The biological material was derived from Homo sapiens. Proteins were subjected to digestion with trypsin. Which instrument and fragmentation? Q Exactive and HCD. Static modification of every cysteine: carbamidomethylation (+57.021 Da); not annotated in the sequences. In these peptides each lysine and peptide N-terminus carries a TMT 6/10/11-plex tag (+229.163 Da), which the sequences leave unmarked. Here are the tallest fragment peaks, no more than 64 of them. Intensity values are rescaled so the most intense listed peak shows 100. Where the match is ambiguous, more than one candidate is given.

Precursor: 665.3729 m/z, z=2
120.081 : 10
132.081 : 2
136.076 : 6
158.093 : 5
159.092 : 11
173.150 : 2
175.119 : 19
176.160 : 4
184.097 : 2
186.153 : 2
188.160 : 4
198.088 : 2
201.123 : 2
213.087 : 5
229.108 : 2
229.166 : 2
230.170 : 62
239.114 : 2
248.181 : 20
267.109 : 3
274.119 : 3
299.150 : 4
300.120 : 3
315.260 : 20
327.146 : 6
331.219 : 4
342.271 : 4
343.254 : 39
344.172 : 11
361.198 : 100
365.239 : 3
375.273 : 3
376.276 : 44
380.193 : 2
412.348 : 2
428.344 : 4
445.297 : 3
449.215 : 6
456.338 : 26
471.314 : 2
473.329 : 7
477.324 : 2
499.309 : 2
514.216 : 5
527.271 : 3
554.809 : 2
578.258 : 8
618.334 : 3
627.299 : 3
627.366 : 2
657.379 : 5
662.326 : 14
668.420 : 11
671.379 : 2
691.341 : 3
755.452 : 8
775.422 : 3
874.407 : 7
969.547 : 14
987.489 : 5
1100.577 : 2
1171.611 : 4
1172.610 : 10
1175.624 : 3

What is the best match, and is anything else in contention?
ILPDSVDWR
Certainty: 99%

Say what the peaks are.
158.09 is y1-NH3 | 159.09 is immonium W | 175.12 is y1 | 213.09 is int PD | 230.17 is whole tag | 300.12 is int PDS | 315.26 is a1 | 343.25 is b1 | 344.17 is y2-NH3 | 361.20 is y2 | 428.34 is a2 | 456.34 is b2 | 514.22 is int PDSVD | 662.33 is y5 | 668.42 is b4 | 755.45 is b5 | 874.41 is y7 | 969.55 is b7 | 987.49 is y8

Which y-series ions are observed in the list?
y1, y2, y5, y7 and y8.

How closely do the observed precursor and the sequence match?
Calc. m/z 665.3718, error +1.6 ppm.